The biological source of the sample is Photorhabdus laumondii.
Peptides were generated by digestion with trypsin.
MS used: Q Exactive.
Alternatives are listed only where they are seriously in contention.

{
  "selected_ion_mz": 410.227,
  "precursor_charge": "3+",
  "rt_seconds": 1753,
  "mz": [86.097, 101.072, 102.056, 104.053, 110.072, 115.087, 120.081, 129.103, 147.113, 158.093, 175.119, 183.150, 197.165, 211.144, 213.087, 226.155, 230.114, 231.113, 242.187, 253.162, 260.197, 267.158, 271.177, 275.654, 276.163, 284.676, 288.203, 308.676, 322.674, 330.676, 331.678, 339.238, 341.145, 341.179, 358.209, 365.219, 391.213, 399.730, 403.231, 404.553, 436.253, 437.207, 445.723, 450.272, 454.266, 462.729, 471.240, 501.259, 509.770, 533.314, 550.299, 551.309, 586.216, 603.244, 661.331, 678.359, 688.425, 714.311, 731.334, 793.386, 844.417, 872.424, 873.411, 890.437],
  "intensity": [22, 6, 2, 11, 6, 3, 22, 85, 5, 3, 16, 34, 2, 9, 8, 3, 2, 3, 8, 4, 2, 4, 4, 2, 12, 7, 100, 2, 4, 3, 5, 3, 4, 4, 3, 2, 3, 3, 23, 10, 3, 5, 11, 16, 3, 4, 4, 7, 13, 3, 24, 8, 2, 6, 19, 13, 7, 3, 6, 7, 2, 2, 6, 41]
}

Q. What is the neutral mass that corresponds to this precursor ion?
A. The expression (m/z − 1.00728) × 3 evaluates to 1227.659 Da.

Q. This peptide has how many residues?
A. Length: 10 residues.

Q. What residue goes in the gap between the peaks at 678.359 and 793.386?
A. Taking the difference yields 115.027, in agreement with aspartate (D), residue mass 115.027.

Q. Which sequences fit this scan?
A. PIKPDQFDLR (prob. 99%)

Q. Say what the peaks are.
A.
Imm-L/I: 86.10
Imm-Q: 101.07
Imm-F: 120.08
y1-NH3: 158.09
y1: 175.12
a2: 183.15
b2: 211.14
int. PD: 213.09
int. KP: 226.16
int. IK: 242.19
b5-H2O++: 267.16
y2-NH3: 271.18
y4++: 275.65
b5++: 276.16
y2: 288.20
y5-H2O++: 330.68
b6-NH3++: 331.68
b3: 339.24
int. PDQ: 341.15
int. KPD: 341.18
y3: 403.23
p-NH3+++: 404.55
y7-NH3++: 437.21
y7++: 445.72
int. IKPD: 454.27
b8-NH3++: 462.73
b8++: 471.24
y8-NH3++: 501.26
y8++: 509.77
b5-H2O: 533.31
y4: 550.30
y4 13C: 551.31
int. PDQFD: 603.24
y5-NH3: 661.33
y5: 678.36
y6: 793.39
y7-H2O: 872.42
y7-NH3: 873.41
y7: 890.44